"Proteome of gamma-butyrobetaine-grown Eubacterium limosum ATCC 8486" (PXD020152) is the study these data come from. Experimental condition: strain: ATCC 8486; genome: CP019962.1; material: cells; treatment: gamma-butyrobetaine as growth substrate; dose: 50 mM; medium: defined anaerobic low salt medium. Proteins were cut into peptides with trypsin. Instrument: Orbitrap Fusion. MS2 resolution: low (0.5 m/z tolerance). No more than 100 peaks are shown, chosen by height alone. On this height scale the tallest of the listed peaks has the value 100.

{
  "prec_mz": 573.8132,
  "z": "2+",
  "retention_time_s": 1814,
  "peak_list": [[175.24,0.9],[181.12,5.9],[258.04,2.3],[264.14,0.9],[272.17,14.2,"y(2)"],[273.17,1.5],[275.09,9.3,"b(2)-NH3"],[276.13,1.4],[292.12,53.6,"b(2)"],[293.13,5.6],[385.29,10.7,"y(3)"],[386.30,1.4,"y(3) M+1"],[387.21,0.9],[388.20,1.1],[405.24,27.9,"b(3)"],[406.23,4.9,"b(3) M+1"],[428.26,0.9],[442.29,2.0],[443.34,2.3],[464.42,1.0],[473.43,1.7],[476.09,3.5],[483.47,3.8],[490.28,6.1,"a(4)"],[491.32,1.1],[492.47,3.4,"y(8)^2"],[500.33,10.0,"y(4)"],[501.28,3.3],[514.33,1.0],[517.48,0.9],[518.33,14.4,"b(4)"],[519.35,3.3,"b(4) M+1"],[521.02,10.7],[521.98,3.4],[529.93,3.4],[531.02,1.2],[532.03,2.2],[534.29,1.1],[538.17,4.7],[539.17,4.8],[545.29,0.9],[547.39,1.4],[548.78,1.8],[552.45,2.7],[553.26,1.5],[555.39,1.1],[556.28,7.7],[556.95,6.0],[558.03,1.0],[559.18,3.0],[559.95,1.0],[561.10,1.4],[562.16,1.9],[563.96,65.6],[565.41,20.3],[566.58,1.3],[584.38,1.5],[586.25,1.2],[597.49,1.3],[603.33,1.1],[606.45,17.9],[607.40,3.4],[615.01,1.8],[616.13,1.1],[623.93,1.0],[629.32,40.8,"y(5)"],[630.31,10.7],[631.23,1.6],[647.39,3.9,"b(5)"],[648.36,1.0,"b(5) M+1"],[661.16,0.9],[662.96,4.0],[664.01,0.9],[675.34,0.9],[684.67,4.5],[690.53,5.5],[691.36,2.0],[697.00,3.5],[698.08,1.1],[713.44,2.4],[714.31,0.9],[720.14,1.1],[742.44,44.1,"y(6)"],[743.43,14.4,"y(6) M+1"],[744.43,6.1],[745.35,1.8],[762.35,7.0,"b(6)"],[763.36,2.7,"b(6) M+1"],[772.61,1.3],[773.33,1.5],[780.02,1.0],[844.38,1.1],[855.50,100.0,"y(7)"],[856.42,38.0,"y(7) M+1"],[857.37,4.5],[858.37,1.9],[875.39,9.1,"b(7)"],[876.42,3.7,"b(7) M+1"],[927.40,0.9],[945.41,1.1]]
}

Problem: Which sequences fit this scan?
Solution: YQLIEDLPR 0.99

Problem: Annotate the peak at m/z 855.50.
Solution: Peak m/z 855.50 -> y(7): the last 7 residues (LIEDLPR), charge 1+.